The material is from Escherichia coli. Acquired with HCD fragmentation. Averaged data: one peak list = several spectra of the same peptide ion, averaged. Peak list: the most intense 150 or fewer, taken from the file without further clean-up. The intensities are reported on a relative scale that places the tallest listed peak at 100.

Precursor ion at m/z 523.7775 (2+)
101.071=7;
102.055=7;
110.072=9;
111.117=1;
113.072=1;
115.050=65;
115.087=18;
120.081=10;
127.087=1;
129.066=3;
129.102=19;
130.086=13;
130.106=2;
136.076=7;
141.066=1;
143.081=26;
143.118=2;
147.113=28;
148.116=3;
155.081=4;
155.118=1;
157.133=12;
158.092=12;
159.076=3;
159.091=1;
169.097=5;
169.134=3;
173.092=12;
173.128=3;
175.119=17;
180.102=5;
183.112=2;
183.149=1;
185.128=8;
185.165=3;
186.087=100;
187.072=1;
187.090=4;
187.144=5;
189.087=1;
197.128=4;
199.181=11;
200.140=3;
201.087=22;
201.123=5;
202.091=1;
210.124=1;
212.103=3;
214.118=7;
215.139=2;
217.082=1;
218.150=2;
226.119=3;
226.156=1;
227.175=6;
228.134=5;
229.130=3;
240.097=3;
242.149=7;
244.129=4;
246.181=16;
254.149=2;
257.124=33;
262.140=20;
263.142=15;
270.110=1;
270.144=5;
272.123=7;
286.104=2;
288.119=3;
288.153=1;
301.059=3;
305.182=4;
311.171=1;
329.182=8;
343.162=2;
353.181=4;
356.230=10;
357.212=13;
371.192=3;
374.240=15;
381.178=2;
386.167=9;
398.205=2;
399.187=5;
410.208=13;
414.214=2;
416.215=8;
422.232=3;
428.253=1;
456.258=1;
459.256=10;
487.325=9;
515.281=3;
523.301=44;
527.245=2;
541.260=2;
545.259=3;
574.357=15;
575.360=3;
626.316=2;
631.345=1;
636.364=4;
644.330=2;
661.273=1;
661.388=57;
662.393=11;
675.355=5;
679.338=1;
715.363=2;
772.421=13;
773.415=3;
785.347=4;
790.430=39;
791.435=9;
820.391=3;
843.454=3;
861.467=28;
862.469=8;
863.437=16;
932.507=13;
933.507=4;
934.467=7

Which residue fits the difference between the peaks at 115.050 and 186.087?
The step is 71.037; alanine (A) has residue mass 71.037 and matches it.

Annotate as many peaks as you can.
y1 +K = 147.113 | y2 +V = 246.181 | y3 +Q = 374.240 | y4 +I = 487.325 | y5 +S = 574.357 | y6 +S = 661.388 | y7 +E = 790.430 | y8 +A = 861.467 | y9 +A = 932.507 | b1 +(+43.01)-A = 115.050 | b2 +A = 186.087 | b3 +A = 257.124 | b4 +E = 386.167 | y1-H2O = 129.102 | y1-NH3 = 130.086 | y3-H2O = 356.230 | y3-NH3 = 357.212 | y7-H2O = 772.421 | y8-H2O = 843.454 | y8-H2O++ = 422.232 | a2 = 158.092 | a3 = 229.130 | internal-AA-CO = 115.087 | internal-AA = 143.081 | internal-AE-CO = 173.092 | internal-SI-CO = 173.128 | internal-SI-H2O = 183.112 | internal-ES-CO = 189.087 | internal-QV-CO = 200.140 | internal-AE = 201.087 | internal-SI = 201.123 | internal-ES = 217.082 | internal-QV = 228.134 | internal-IQ = 242.149 | internal-AES-H2O = 270.110 | internal-SSI-H2O = 270.144 | internal-AAE = 272.123 | internal-AES = 288.119 | internal-SSI = 288.153 | internal-SIQ-H2O = 311.171 | internal-SIQ = 329.182 | internal-SSIQ = 416.215 | internal-SIQV = 428.253 | immonium Q = 101.071 | immonium E = 102.055 | y1-H2O isotope = 130.106 | y1 isotope = 148.116 | b2 isotope = 187.090 | internal-AE isotope = 202.091 | y5 isotope = 575.360 | y6 isotope = 662.393 | y7-H2O isotope = 773.415 | y7 isotope = 791.435 | y8 isotope = 862.469 | y9 isotope = 933.507

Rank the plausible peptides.
(+43.01)-AAAESSIQVK, 0.99

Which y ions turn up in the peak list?
y1, y2, y3, y4, y5, y6, y7, y8 and y9.